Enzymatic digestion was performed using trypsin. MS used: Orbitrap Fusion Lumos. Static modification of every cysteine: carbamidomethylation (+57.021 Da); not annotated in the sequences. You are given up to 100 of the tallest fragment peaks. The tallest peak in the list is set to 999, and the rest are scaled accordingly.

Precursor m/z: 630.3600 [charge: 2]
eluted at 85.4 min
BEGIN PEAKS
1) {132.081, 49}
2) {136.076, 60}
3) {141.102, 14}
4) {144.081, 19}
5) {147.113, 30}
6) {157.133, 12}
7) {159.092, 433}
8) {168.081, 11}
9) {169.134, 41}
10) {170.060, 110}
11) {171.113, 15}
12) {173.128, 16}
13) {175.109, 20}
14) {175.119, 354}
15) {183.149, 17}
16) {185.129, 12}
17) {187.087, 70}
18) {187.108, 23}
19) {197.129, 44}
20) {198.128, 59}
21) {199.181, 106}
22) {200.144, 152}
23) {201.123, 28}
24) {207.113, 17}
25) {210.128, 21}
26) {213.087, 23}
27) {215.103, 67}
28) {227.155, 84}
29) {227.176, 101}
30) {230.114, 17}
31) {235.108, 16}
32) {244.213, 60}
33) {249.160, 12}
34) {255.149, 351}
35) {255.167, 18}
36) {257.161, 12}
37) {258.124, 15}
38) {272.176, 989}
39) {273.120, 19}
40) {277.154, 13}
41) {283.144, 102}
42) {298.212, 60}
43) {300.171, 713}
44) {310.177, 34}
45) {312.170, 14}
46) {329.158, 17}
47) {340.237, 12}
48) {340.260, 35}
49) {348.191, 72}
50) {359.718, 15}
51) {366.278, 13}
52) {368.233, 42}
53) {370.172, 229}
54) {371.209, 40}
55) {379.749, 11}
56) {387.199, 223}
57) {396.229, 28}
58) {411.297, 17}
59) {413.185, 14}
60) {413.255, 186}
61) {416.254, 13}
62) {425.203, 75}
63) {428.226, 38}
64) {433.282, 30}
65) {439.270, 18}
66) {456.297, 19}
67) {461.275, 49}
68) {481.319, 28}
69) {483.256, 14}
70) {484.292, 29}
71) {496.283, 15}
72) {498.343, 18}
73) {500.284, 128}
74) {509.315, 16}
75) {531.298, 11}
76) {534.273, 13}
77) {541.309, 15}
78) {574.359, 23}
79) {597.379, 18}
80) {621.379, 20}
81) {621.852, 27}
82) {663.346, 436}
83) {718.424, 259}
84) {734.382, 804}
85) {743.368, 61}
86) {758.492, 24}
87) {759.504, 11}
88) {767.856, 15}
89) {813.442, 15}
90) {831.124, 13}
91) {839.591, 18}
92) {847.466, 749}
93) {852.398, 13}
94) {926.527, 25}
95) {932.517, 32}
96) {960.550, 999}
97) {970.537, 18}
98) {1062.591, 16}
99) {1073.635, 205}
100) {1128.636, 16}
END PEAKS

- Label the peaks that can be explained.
  175.119 = y1; 387.199 = y3; 500.284 = y4; 663.346 = y5; 734.382 = y6; 847.466 = y7; 960.550 = y8; 1073.635 = y9; 300.171 = b2; 413.255 = b3; 597.379 = b5; 273.120 = y2-NH3; 370.172 = y3-NH3; 483.256 = y4-NH3; 272.176 = a2; 621.852 = p-NH3^2+; 157.133 = internal LA-CO; 185.129 = internal LA; 199.181 = internal LL-CO; 207.113 = internal AY-CO; 213.087 = internal PD; 227.176 = internal LL; 235.108 = internal AY; 249.160 = internal YI-CO; 277.154 = internal YI; 298.212 = internal LLA; 340.260 = internal LLL; 348.191 = internal LAY; 411.297 = internal LLLA; 461.275 = internal LLAY; 136.076 = Imm-Y; 159.092 = Imm-W

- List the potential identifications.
  WLLLAYIPDR
Match confidence: 99%
Alternative assignments: nothing close
Probably mixed in: RGDVLSDLEDETSHLVESADGFK (4+), giving 147.113 = y1; 329.158 = b3; 428.226 = b4; 541.309 = b5; 743.368 = b7